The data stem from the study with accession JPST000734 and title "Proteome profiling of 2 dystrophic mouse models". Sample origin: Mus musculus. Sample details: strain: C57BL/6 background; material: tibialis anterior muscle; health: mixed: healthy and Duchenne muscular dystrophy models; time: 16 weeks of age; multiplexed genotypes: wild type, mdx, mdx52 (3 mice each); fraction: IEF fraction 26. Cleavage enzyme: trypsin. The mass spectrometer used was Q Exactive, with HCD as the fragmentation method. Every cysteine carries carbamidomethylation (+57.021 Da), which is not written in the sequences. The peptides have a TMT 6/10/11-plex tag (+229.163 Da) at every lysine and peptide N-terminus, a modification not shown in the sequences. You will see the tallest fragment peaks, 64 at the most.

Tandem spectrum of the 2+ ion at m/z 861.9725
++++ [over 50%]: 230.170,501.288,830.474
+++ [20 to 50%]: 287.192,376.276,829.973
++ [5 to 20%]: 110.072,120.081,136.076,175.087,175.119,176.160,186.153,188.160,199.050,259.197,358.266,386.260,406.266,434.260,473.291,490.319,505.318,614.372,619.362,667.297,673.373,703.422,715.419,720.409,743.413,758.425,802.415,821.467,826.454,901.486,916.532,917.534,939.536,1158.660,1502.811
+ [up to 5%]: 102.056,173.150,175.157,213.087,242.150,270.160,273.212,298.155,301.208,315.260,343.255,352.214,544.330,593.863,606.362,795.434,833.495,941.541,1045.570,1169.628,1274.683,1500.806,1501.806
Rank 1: GVDLEM[Oxidation]LTENK
Certainty: secure, 99%
Chemical formula: C68[13C]8H129N15[15N]2O25S
Calculated monoisotopic mass: 1721.9275 Da
Bond coverage: 10 of 10
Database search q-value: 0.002
Measured neutral mass: 1721.930 Da
Order taken from the database: none
Explained peaks: y1 = 376.276 | y2 = 490.319 | y3 = 619.362 | y4 = 720.409 | y5 = 833.495 | b1 = 287.192 | b2 = 386.260 | b3 = 501.288 | b4 = 614.372 | b5 = 743.413 | y6-CH4SO = 916.532 | y7-CH4SO = 1045.570 | y8-CH4SO = 1158.660 | b6-CH4SO = 826.454 | b7-CH4SO = 939.536 | b9-CH4SO = 1169.628 | a1 = 259.197 | a2 = 358.266 | a3 = 473.291 | a5 = 715.419 | prec-CH4SO 2+ = 829.973 | E immonium = 102.056 | intact tag = 230.170 | prec-CH4SO 2+ 13C = 830.474